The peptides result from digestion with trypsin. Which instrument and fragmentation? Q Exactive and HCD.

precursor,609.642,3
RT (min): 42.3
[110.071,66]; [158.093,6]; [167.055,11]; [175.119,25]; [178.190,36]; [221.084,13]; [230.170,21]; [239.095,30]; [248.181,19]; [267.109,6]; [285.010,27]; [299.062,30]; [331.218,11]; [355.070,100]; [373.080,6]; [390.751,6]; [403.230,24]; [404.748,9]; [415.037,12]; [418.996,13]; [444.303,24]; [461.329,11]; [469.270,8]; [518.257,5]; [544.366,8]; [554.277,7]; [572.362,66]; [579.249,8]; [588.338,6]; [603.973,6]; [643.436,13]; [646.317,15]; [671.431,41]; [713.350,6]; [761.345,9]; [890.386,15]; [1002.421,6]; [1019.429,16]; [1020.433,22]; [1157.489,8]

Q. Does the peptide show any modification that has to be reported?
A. Yes, list a TMT 6/10/11-plex tag on the N-terminus.

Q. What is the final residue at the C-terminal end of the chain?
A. R, arginine.

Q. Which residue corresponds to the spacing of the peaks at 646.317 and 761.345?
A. Peak-to-peak difference 115.028; matches aspartate (D), residue mass 115.027.

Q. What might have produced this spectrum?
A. (tmt)-TLQVHEEDQDVER
Certainty: very high

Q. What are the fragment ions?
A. 110.07 is H immonium, 158.09 is y1-NH3, 175.12 is y1, 230.17 is cleaved tag, 267.11 is int. HE, 331.22 is b1, 403.23 is y3, 404.75 is b5²⁺, 444.30 is b2, 469.27 is b6²⁺, 518.26 is y4, 544.37 is a3, 572.36 is b3, 603.97 is prec-NH3³⁺, 643.44 is a4, 646.32 is y5, 671.43 is b4, 761.35 is y6, 890.39 is y7, 1019.43 is y8

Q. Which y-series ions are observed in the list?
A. y1, y3, y4, y5, y6, y7 and y8.

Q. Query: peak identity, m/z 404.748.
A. The peak at m/z 404.748 is the ion b5²⁺, which here means the first 5 residues (TLQVH), charge 2+.

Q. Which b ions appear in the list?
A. b1, b2, b3, b4, b5 and b6.